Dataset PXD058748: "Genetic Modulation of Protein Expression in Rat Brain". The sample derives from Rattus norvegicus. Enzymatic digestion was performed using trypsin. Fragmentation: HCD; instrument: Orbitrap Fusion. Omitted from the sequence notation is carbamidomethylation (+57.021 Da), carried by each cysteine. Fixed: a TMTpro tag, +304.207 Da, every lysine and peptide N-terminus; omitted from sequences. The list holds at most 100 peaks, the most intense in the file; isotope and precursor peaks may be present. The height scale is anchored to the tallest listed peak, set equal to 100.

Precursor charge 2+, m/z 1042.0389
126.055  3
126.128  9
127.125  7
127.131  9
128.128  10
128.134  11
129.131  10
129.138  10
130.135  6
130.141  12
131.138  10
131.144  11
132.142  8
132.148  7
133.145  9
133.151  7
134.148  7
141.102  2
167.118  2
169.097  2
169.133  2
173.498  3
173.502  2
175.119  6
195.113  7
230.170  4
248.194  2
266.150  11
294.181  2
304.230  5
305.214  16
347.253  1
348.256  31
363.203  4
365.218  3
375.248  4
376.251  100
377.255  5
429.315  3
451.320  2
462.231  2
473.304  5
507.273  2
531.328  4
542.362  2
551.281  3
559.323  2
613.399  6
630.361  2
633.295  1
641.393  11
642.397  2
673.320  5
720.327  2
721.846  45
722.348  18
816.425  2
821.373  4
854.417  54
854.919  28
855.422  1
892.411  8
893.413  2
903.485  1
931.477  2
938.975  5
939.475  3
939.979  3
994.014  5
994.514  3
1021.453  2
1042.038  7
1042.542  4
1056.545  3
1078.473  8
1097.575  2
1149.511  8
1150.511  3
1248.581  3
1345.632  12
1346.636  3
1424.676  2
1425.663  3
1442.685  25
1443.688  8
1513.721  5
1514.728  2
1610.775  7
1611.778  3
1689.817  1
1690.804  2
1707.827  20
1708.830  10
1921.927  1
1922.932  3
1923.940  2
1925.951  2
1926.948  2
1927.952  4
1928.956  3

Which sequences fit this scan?
#1 APPAPPVAGEATSGNSAER: secure

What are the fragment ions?
376.251 is b1 | 854.417 is y18 2+ | 721.846 is y15 2+ | 348.256 is a1 | 854.919 is y18 2+ M+1 | 1442.685 is y15 | 1707.827 is y18 | 722.348 is y15 2+ M+1 | 305.214 is whole tag | 1345.632 is y14 | 130.141 is reporter ion | 641.393 is b4 | 131.144 is reporter ion | 266.150 is PPA internal | 128.134 is reporter ion | 128.128 is reporter ion | 131.138 is reporter ion | 129.138 is reporter ion | 129.131 is reporter ion | 1708.830 is y18 M+1 | 127.131 is reporter ion | 126.128 is reporter ion | 133.145 is reporter ion | 892.411 is y9 | 1078.473 is y11 | 1443.688 is y15 M+1 | 1149.511 is y12 | 132.142 is reporter ion | 127.125 is reporter ion | 1610.775 is y17 | 133.151 is reporter ion | 1042.038 is prec 2+ | 134.148 is reporter ion | 195.113 is PP internal | 132.148 is reporter ion | 130.135 is reporter ion | 613.399 is a4 | 175.119 is y1 | 1513.721 is y16 | 673.320 is y14 2+ | 473.304 is b2 | 377.255 is b1 M+1 | 1042.542 is prec 2+ M+1 | 363.203 is PPAP internal | 821.373 is y8 | 1425.663 is y15-NH3 | 1346.636 is y14 M+1 | 1150.511 is y12 M+1 | 365.218 is APPV internal | 1248.581 is y13 | 1611.778 is y17 M+1 | 551.281 is PPVAGE internal | 141.102 is PA-CO internal | 720.327 is y7 | 167.118 is PP-CO internal | 294.181 is PPV internal | 1424.676 is y15-H2O | 559.323 is PPAPPV internal | 1690.804 is y18-NH3 | 1514.728 is y16 M+1 | 462.231 is y4 | 169.097 is PA internal | 893.413 is y9 M+1 | 1021.453 is y10 | 542.362 is a3 | 642.397 is b4 M+1 | 633.295 is y6 | 1689.817 is y18-H2O | 855.422 is y18 2+ M+2

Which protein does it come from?
Inner nuclear membrane protein Man1 (Lemd3, A0A8I6GK62), residues 173 to 191.

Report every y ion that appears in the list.
y1, y4, y6, y7, y8, y9, y10, y11, y12, y13, y14, y15, y16, y17 and y18.